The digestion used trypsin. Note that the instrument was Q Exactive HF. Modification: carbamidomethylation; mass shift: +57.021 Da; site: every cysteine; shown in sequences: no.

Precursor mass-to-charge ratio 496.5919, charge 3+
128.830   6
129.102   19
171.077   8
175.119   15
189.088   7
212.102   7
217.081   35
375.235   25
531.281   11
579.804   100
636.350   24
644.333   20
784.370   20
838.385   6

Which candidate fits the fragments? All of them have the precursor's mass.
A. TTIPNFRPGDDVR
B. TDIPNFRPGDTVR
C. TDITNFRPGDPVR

TDIPNFRPGDTVR, choice B. Matches (b and y ions) = 1 for A, 7 for B and 4 for C.

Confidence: confident
Labelled peaks: 175.119 = y1+, 375.235 = y3+, 644.333 = y6+, 531.281 = y9++, 579.804 = y10++, 636.350 = y11++, 217.081 = b2+, 189.088 = a2+, 212.102 = internal PN